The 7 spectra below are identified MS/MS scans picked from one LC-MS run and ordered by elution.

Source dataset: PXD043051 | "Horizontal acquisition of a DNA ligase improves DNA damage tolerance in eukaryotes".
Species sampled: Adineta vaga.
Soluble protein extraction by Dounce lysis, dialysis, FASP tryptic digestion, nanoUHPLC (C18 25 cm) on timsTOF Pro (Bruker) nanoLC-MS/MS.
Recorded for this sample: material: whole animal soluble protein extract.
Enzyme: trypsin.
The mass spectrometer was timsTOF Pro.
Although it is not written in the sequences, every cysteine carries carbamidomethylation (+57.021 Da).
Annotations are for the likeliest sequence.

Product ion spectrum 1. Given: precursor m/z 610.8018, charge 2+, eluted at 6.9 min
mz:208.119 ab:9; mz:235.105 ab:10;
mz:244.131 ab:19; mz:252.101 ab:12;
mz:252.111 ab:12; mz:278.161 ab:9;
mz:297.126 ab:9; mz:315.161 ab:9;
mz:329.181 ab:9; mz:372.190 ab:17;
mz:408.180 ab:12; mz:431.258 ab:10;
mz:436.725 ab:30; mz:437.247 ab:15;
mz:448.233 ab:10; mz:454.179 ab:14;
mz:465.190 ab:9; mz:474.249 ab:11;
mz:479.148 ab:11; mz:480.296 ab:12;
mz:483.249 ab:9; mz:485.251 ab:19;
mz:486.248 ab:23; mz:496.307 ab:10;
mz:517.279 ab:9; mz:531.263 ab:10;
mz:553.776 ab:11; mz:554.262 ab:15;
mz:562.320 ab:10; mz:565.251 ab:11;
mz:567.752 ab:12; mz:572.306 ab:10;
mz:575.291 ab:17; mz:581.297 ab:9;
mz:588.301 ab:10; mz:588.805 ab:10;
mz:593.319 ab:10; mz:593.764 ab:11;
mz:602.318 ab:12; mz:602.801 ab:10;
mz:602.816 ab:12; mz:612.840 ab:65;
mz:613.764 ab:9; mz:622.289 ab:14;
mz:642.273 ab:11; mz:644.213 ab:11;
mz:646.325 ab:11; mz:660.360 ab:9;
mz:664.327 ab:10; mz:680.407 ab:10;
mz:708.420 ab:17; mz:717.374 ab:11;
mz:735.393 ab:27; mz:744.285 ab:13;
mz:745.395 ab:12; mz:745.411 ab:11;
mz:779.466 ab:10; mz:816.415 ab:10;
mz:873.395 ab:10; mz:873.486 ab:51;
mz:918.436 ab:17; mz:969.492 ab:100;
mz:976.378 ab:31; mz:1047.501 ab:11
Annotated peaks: 448.233 (y3) | 622.289 (y5) | 735.393 (y6) | 436.725 (y7++) | 969.492 (y8) | 485.251 (y8++) | 553.776 (y9++) | 252.111 (b3) | 717.374 (y6-H2O) | 581.297 (b6-H2O)
Proposed peptide: GGHPHLSSICR
How sure: 99%
PTMs: only the fixed ones
Precursor mass error: +0.8 ppm
Share of listed intensity explained: 25%
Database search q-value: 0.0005
Precursor neutral mass: 1219.589 Da
Order not shown by the fragments: I9-R11

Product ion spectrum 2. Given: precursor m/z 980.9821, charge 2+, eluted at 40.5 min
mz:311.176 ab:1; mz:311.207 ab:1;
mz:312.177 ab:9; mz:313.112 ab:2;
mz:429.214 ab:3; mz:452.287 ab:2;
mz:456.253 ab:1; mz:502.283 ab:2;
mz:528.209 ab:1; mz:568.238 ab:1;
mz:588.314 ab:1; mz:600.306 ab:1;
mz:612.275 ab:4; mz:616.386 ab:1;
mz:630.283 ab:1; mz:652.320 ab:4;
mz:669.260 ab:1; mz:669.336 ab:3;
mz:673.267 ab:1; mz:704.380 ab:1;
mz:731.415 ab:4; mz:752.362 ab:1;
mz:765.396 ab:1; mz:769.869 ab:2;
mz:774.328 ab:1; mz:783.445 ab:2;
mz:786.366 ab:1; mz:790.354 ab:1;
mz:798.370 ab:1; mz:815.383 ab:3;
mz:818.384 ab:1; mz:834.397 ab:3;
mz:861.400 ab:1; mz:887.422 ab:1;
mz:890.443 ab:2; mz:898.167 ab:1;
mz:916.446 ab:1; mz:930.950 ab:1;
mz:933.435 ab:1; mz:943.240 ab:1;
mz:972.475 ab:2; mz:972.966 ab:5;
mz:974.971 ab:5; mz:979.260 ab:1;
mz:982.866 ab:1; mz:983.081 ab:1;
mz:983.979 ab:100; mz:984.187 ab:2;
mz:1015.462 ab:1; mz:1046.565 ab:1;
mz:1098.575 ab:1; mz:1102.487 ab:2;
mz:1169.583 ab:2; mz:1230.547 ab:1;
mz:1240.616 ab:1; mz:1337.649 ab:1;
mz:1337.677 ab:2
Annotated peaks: 312.177 (y2) | 652.320 (y6) | 815.383 (y7) | 1015.462 (y9) | 1102.487 (y10) | 1230.547 (y11) | 616.386 (b5) | 731.415 (b6) | 452.287 (b4-NH3) | 972.475 (prec-NH3++)
Proposed peptide: KINLFDQSEAYGPADHR
How sure: 90%
PTMs: none
Precursor mass error: +2.9 ppm
Share of listed intensity explained: 15%
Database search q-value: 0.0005
Precursor neutral mass: 1959.950 Da
Order not shown by the fragments: K1-F5, E9-A10, G12-D15, H16-R17

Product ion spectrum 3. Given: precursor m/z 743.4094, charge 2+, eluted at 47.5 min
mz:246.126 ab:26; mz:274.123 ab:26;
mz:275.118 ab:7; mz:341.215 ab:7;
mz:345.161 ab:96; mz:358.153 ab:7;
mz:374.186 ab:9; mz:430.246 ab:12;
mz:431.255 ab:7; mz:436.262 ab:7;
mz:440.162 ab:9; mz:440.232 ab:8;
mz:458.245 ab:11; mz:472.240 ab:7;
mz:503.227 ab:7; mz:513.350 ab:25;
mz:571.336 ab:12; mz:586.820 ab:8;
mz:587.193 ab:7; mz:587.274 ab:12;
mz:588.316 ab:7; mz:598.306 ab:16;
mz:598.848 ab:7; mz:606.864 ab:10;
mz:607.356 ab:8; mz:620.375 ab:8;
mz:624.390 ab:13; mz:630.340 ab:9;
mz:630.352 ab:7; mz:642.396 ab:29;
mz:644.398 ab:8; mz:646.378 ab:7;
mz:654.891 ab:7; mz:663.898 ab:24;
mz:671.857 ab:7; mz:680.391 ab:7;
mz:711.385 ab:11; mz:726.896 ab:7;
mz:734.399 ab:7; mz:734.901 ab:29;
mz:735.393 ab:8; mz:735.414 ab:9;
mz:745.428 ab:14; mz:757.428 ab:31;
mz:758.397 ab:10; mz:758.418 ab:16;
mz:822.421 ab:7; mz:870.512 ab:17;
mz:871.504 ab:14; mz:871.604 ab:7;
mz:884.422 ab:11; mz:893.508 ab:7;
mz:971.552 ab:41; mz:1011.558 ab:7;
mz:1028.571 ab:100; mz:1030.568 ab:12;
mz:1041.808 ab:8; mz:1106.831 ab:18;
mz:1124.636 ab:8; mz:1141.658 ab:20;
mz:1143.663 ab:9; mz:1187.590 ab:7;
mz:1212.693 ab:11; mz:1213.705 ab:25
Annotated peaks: 513.350 (y4) | 642.396 (y5) | 757.428 (y6) | 870.512 (y7) | 971.552 (y8) | 1028.571 (y9) | 1141.658 (y10) | 571.336 (y10++) | 1212.693 (y11) | 274.123 (b2) | 345.161 (b3) | 458.245 (b4) | 624.390 (y5-H2O) | 1011.558 (y9-NH3) | 1124.636 (y10-NH3) | 654.891 (y12-NH3++) | 440.232 (b4-H2O) | 598.306 (b6-H2O) | 711.385 (b7-H2O) | 246.126 (a2) | 734.399 (prec-H2O++) | 734.901 (prec-NH3++)
Proposed peptide: CLALGTIDEPLRK
How sure: 99%
PTMs: only the fixed ones
Precursor mass error: +1.4 ppm
Share of listed intensity explained: 57%
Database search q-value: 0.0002
Precursor neutral mass: 1484.804 Da
Order not shown by the fragments: C1-L2, P10-K13

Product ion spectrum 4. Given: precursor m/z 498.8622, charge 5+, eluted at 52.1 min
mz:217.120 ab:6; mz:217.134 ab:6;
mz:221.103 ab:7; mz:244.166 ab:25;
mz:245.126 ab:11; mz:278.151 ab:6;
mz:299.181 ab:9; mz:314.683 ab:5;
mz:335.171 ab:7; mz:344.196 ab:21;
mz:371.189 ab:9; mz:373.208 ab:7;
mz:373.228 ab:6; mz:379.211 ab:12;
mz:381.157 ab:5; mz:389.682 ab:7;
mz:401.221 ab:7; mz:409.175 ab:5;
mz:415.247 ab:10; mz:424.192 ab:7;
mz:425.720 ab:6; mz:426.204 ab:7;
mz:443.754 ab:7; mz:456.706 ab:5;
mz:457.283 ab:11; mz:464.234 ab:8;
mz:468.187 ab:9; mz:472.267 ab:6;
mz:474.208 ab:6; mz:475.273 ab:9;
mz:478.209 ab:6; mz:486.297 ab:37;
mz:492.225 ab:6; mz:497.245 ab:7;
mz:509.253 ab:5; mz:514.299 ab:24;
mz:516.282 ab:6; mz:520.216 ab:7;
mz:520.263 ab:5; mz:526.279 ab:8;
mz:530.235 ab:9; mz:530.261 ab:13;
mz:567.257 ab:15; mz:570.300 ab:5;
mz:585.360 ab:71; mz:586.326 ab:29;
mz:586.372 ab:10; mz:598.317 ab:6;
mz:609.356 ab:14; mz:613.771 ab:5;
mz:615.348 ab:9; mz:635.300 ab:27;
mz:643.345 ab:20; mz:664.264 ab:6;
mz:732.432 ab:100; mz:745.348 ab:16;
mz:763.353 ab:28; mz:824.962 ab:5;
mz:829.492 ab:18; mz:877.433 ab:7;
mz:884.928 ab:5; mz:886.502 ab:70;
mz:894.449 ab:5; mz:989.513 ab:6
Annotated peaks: 278.151 (y2) | 335.171 (y3) | 635.300 (y5) | 763.353 (y6) | 989.513 (y8) | 884.928 (y16++)
Proposed peptide: VKNPWPNVDAHSGVLLQHYGMK
How sure: 90%
PTMs: none
Precursor mass error: +4.3 ppm
Share of listed intensity explained: 9%
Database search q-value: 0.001
Precursor neutral mass: 2489.275 Da
Order not shown by the fragments: V1-P6, N7-V14, H18-Y19, M21-K22

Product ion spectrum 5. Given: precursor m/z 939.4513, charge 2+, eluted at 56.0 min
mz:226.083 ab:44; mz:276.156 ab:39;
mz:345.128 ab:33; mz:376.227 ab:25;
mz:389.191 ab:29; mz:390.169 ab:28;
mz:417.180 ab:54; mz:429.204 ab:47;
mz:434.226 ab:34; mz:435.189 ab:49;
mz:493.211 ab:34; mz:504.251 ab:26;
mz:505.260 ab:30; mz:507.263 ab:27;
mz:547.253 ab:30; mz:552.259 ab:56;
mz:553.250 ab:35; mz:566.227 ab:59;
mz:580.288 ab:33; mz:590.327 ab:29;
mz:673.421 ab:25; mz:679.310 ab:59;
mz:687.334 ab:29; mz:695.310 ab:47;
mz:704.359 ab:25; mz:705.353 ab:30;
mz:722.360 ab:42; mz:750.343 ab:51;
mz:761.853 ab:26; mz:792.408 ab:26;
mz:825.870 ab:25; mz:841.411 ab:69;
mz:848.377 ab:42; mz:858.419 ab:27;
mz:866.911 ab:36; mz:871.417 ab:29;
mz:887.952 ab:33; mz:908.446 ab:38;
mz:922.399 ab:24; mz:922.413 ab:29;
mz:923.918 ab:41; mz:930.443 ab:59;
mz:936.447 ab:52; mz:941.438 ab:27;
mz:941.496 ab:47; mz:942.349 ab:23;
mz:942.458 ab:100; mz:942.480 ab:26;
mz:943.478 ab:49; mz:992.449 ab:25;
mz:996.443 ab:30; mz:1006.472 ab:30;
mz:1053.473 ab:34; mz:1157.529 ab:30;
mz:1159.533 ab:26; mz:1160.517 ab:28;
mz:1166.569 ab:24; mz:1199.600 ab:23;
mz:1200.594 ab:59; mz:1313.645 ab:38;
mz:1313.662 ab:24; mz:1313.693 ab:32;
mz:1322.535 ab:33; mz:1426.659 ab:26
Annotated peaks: 276.156 (y2) | 434.226 (y4) | 505.260 (y5) | 704.359 (y7) | 841.411 (y8) | 942.458 (y9) | 1199.600 (y11) | 722.360 (y13++) | 435.189 (b4) | 566.227 (b5) | 679.310 (b6) | 750.343 (b7) | 936.447 (b8) | 687.334 (y7-NH3) | 417.180 (b4-H2O) | 1426.659 (b13-H2O) | 930.443 (prec-H2O++) | 553.250 (int(WTHQ))
Proposed peptide: YVGDMLAWTHQAAASEK
How sure: 99%
PTMs: none
Precursor mass error: +5.5 ppm
Share of listed intensity explained: 36%
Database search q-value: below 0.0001
Precursor neutral mass: 1876.888 Da
Order not shown by the fragments: Y1-D4, Q11-A12, A14-S15, E16-K17

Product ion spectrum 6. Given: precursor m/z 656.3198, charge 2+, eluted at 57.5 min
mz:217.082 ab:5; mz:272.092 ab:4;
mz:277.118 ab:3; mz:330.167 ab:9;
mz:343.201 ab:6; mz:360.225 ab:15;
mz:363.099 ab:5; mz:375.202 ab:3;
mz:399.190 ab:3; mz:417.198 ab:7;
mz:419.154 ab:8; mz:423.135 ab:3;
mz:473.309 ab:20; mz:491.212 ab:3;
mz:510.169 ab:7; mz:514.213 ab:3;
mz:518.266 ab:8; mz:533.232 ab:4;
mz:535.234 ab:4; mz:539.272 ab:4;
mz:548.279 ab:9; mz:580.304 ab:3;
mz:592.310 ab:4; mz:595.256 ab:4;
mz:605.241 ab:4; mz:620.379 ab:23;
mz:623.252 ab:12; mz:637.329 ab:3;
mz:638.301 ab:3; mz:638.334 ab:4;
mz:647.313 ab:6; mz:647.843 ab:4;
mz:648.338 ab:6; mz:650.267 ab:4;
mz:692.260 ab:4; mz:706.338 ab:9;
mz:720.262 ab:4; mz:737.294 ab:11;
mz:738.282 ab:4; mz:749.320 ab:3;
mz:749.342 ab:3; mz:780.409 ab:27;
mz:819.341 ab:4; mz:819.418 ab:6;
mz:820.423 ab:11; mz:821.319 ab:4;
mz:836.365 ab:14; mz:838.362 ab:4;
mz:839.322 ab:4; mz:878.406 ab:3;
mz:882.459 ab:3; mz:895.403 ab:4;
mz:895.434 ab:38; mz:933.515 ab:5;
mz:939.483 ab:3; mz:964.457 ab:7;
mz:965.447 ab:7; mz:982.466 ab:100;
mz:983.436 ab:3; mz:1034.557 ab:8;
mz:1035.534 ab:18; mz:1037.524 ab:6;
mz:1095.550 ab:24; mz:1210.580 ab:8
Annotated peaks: 360.225 (y3) | 473.309 (y4) | 620.379 (y5) | 780.409 (y6) | 895.434 (y7) | 982.466 (y8) | 1095.550 (y9) | 548.279 (y9++) | 1210.580 (y10) | 217.082 (b2) | 330.167 (b3) | 417.198 (b4) | 692.260 (b6) | 839.322 (b7) | 343.201 (y3-NH3) | 878.406 (y7-NH3) | 964.457 (y8-H2O) | 965.447 (y8-NH3) | 539.272 (y9-H2O++) | 399.190 (b4-H2O) | 514.213 (b5-H2O) | 821.319 (b7-H2O) | 647.313 (prec-H2O++) | 363.099 (int(SDC)) | 375.202 (int(FLN)) | 423.135 (int(DCF)) | 510.169 (int(SDCF)) | 535.234 (int(CFLN))
Proposed peptide: TDISDCFLNVK
How sure: 99%
PTMs: only the fixed ones
Precursor mass error: +5.6 ppm
Share of listed intensity explained: 64%
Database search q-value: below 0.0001
Precursor neutral mass: 1310.625 Da
Order not shown by the fragments: N9-K11

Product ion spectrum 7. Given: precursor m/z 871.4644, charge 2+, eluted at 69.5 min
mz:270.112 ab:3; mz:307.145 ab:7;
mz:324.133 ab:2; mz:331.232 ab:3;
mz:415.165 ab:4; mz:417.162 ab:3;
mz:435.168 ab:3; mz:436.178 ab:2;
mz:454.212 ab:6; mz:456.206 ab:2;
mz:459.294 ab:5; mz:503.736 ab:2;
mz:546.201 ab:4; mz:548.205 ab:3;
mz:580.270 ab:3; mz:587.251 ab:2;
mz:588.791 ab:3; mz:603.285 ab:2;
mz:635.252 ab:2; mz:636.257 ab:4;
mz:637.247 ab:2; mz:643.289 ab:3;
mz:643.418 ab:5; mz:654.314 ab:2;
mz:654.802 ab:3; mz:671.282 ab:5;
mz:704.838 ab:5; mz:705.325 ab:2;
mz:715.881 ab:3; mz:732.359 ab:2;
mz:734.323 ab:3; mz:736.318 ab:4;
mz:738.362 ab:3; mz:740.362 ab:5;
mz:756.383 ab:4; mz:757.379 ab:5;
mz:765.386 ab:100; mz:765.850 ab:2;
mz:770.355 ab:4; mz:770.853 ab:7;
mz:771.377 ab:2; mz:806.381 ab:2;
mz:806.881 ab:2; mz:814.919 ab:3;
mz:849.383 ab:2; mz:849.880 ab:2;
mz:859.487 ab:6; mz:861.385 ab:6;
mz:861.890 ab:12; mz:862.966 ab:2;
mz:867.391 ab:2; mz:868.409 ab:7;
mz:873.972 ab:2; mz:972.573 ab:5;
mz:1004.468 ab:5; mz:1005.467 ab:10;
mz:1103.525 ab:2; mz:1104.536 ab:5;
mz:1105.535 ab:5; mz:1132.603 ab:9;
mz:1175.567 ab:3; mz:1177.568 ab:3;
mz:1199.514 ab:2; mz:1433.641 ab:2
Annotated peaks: 331.232 (y3) | 459.294 (y4) | 643.418 (y6) | 859.487 (y8) | 972.573 (y9) | 1132.603 (y10) | 765.386 (y14++) | 814.919 (y15++) | 770.355 (b7) | 756.383 (y14-H2O++) | 671.282 (int(PDGQCL))
Proposed peptide: LVPDGQCLSEAIQLAK
How sure: 99%
PTMs: only the fixed ones
Precursor mass error: +3.6 ppm
Share of listed intensity explained: 44%
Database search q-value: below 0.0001
Precursor neutral mass: 1740.914 Da
Order not shown by the fragments: P3-Q6, S9-E10, A11-I12, L14-K16